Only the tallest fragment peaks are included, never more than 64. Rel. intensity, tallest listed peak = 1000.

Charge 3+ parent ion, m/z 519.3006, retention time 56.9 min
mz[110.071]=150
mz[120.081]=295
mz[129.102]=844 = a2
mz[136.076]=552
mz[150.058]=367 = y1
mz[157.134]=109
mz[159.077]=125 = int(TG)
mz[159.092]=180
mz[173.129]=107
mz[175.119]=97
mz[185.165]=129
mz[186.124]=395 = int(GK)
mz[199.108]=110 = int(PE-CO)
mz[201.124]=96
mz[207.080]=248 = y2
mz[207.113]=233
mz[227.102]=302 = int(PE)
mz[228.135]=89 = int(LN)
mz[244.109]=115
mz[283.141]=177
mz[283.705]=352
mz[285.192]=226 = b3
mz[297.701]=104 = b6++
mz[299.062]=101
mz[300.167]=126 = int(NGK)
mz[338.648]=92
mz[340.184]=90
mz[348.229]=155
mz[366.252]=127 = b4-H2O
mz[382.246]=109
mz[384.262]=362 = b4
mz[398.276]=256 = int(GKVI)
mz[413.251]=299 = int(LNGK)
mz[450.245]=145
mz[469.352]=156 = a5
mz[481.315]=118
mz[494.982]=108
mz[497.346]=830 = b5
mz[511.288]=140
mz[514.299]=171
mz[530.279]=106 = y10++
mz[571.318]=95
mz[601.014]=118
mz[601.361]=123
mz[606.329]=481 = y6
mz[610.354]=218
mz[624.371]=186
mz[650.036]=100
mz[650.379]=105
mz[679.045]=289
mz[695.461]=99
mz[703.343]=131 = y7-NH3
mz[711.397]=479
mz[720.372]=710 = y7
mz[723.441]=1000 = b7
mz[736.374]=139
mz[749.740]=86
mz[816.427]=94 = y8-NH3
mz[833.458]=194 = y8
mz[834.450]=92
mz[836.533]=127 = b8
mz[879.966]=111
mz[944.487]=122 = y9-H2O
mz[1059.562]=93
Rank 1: VGKVIPELNGKLTGM
P(correct): 50%
Other candidates: VGKVLPELNGKLTGM (prob. 50%)

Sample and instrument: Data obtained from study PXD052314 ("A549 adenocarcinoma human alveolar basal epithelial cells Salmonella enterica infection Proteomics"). The study covers Escherichia coli and Homo sapiens. Recorded for this sample: strain: A549; material: cells. These are peptides measured without any protease digest. Which instrument and fragmentation? Orbitrap Exploris 480 and HCD.